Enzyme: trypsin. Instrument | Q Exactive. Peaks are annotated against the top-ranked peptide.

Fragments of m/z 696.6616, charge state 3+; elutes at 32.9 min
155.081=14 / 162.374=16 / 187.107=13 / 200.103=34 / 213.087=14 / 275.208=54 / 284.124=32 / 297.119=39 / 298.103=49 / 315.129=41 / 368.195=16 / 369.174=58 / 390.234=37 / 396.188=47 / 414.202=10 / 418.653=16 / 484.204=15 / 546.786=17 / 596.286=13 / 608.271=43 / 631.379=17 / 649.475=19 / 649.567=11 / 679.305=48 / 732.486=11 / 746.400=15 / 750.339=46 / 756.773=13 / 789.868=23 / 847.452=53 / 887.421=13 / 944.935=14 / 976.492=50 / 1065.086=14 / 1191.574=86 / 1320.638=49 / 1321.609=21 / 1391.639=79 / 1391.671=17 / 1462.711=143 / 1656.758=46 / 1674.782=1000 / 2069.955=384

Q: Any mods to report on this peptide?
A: Modifications to report: none.

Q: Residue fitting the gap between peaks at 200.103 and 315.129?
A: They sit 115.026 apart, and that matches aspartate (D) (residue mass 115.027).

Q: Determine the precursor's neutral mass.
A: 2086.963 Da, found by subtracting 1.00728 from the m/z and multiplying the difference by 3.

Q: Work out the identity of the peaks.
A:
275.208 y2 +KK
390.234 y3 +D
631.379 y5 +QI
746.400 y6 +D
847.452 y7 +T
976.492 y8 +E
1191.574 y10 +SQ
596.286 y10²⁺
1320.638 y11 +E
1391.671 y12 +A
1462.711 y13 +A
1674.782 y15 +PD
887.421 y16²⁺ +V
944.935 y17²⁺ +D
200.103 b2 +QA
315.129 b3 +D
414.202 b4 +V
187.107 y3-NH3²⁺
1656.758 y15-H2O
297.119 b3-H2O
298.103 b3-NH3
396.188 b4-H2O
608.271 b6-H2O
679.305 b7-H2O
750.339 b8-H2O
213.087 int(PD)
284.124 int(PDA)
484.204 int(PDAAE)

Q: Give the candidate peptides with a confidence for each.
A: QADVPDAAESQETDQIDKK - 0.99

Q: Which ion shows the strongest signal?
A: It is y15 at m/z 1674.782: the last 15 residues (PDAAESQETDQIDKK), charge 1+.